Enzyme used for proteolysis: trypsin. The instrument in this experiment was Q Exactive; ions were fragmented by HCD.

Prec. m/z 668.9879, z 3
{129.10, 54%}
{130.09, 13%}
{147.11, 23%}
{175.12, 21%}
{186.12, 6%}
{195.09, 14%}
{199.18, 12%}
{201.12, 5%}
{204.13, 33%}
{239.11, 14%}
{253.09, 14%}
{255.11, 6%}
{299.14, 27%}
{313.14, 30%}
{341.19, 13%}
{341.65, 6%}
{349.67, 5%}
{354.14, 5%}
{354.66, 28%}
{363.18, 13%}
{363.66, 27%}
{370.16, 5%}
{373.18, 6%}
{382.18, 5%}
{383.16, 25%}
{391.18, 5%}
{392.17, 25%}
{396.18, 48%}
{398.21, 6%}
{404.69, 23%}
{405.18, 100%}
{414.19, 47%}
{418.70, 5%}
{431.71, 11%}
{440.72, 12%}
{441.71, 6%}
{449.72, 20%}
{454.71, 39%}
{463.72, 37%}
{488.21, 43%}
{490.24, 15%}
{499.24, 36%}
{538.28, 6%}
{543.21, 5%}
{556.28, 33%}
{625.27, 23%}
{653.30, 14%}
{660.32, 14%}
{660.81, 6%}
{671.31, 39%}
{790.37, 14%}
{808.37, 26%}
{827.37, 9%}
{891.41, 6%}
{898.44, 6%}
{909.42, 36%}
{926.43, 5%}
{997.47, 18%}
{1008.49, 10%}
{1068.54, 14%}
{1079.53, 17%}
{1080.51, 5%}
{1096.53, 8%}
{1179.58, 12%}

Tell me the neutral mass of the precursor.
First m/z − 1.00728, then × 3: 2003.942 Da.

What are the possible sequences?
1) DRTDHTTVAVTHDGTGHGK (confidence 99%)

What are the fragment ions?
b7-18^2 405.18, y1-18 129.10, y8-17^2 396.18, b7^2 414.19, b4 488.21, b8-18^2 454.71, y7 671.31, b8^2 463.72, b9^2 499.24, y9 909.42, y6 556.28, y2 204.13, b5^2 313.14, b6-18^2 354.66, b6^2 363.66, y8 808.37, b5 625.27, y1 147.11, y8^2 404.69, b9 997.47, y11 1079.53, b9-18^2 490.24, a10 1068.54, int. HT 239.11, int. GH 195.09, int. DH 253.09, y7-18 653.30, y8-18 790.37, y3 341.19, y1-17 130.09, b11-18 1179.58, y10 1008.49, b7 827.37, b10 1096.53, y9-18 891.41, y2-18 186.12, y4 398.21, y6-18 538.28, a8 898.44, b2-17 255.11, b3 373.18, int. TDH 354.14, b8 926.43, int. TV 201.12

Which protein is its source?
Inosine-5'-monophosphate dehydrogenase (guaB, Q73JB0), residues 124 to 142.

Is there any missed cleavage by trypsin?
Yes: after R2 (1 in all).